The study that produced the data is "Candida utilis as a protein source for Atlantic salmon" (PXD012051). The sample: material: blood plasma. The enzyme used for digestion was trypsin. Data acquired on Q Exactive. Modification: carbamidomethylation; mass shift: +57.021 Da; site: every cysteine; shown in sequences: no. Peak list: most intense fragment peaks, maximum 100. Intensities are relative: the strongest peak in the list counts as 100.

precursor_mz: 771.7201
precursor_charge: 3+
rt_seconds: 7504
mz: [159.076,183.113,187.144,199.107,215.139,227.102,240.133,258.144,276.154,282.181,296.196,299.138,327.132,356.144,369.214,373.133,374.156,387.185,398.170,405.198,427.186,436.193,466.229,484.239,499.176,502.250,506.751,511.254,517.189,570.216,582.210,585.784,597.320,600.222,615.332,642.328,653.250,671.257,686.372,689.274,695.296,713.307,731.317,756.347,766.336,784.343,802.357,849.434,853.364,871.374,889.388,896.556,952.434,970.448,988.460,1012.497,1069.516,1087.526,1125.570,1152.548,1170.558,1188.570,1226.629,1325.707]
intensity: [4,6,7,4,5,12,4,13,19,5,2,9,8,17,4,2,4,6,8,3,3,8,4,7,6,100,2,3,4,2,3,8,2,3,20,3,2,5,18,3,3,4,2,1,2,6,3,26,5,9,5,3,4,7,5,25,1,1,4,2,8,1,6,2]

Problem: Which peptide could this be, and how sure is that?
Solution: ASGN(deam)GEATLSVVTLYYALPEEK
ID confidence: high

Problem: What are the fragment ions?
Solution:
b2 159.076
int. TL-CO 187.144
int. PE-CO 199.107
int. TL 215.139
int. PE 227.102
y2-H2O 258.144
y2 276.154
int. ALP 282.181
int. YY-CO 299.138
int. YY 327.132
int. PEE 356.144
int. N(deam)GEA 373.133
y3-H2O 387.185
int. YYA 398.170
y3 405.198
y4-H2O 484.239
b6-H2O 499.176
y4 502.250
y8^2 506.751
int. LYYA 511.254
b6 517.189
b7-H2O 570.216
y5-H2O 597.320
y5 615.332
b8-H2O 671.257
y6 686.372
b8 689.274
b9-H2O 784.343
b9 802.357
y7 849.434
b10-H2O 871.374
b10 889.388
b11-H2O 970.448
b11 988.460
y8 1012.497
b12-H2O 1069.516
b12 1087.526
b13-H2O 1170.558
b13 1188.570
y10 1226.629
y11 1325.707

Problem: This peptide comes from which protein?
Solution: Complement C3 (LOC106595495, A0A1S3QRL5), residues 1334 to 1355 (other genes whose proteins hold it: 2).